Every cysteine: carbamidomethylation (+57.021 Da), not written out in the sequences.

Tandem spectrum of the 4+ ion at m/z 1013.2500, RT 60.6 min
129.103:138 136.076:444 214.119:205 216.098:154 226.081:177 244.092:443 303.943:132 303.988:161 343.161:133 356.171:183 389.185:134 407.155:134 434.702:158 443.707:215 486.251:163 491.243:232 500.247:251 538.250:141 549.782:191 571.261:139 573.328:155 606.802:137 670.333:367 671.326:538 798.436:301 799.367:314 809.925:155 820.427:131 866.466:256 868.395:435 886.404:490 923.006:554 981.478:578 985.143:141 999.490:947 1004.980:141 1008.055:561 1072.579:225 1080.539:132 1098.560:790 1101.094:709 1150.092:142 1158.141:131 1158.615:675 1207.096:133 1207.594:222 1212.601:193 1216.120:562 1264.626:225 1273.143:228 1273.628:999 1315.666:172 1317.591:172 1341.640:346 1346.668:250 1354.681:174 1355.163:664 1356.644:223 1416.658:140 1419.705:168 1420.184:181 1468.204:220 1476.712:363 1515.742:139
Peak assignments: 129.103 is y1-H2O; 136.076 is Y immonium; 214.119 is int(NV); 216.098 is int(TN); 226.081 is int(NE-H2O); 244.092 is int(NE); 343.161 is int(NVE); 356.171 is b3; 407.155 is int(NEY); 434.702 is b8-H2O(2+); 443.707 is b8(2+); 491.243 is b9-H2O(2+); 500.247 is b9(2+); 538.250 is y4; 549.782 is b10(2+); 571.261 is b5; 606.802 is b11(2+); 670.333 is b6; 671.326 is b12(2+); 799.367 is b7; 809.925 is y13(2+); 866.466 is y14(2+); 868.395 is b8-H2O; 886.404 is b8; 923.006 is y15(2+); 981.478 is b9-H2O; 999.490 is b9; 1008.055 is y17(2+); 1072.579 is y18(2+); 1080.539 is b10-H2O; 1098.560 is b10; 1101.094 is y19(2+); 1150.092 is y20-NH3(2+); 1158.615 is y20(2+); 1207.096 is y21-H2O(2+); 1207.594 is y21-NH3(2+); 1212.601 is b11; 1216.120 is y21(2+); 1264.626 is y22-H2O(2+); 1273.628 is y22(2+); 1315.666 is y11; 1341.640 is b12; 1346.668 is y23-NH3(2+); 1355.163 is y23(2+); 1416.658 is b25(2+); 1468.204 is y25-NH3(2+); 1476.712 is y25(2+)
Assignment: FAHTNVESLVNEYDDN[Deamidated]GEGIILFRPSHLTNKFEDK
P(correct): 0.98
Formula: C180H269N47O60 | Calculated monoisotopic mass: 4048.9443 Da | Cleavages seen: 21 of 34 | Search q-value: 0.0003 | Species: Homo sapiens

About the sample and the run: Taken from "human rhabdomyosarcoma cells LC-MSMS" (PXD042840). Sample organism: Homo sapiens. Sample conditions: strain: RD cell line; EV-A71 strain H; material: cells; medium: DMEM with 2% FBS; treatment: EV-A71 infection + Pien Tze Huang; dose: 20 µg/mL Pien Tze Huang; MOI 0.01; time: 24 h. Digestion enzyme: trypsin. Acquisition details: instrument Q Exactive HF, fragmentation HCD.